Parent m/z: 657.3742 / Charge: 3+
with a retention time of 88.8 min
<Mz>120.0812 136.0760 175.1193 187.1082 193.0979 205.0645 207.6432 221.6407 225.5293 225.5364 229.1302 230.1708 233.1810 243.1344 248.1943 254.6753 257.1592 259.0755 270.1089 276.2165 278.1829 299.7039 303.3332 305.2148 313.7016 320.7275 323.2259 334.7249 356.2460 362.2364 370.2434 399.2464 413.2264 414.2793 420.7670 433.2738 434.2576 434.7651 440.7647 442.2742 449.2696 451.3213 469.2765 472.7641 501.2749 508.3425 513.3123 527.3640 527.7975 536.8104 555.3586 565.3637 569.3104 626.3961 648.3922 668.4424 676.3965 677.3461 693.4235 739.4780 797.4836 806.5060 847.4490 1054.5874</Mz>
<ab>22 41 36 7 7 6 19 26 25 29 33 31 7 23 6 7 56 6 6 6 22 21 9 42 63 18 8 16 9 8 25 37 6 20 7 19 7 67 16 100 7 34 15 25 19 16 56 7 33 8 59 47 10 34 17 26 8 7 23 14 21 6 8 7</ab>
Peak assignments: 451.3213 y1, 508.3425 y2, 254.6753 y2^2+, 565.3637 y3, 693.4235 y4, 806.5060 y5, 442.2742 b1, 221.6407 b1^2+, 555.3586 b2, 278.1829 b2^2+, 668.4424 b3, 334.7249 b3^2+, 797.4836 b4, 399.2464 b4^2+, 472.7641 b5^2+, 501.2749 b6^2+, 676.3965 y4-NH3, 414.2793 a1, 527.3640 a2, 136.0760 Y immonium, 305.2148 tag ion
Top hit: [TMTpro]-HLIEM[Oxidation]GYLQGGK[TMTpro]
Conf.: 0.99
Could also be: none close
Mods: a TMTpro tag on the N-terminus, oxidation on M5 and a TMTpro tag on K12 | Chemical formula: C76[13C]14H146N18[15N]4O24S | Calculated monoisotopic mass: 1969.0952 Da | Bonds covered: 11 of 11 | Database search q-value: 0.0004 | Source protein: N-acylneuraminate cytidylyltransferase (Cmas, P69060) | Position in protein: 221-232 | Organism: Rattus norvegicus

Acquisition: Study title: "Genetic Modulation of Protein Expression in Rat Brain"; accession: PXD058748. The sample was obtained from Rattus norvegicus. Sample details: material: whole brain. The digest was prepared with trypsin. Data were collected with HCD fragmentation on Orbitrap Fusion.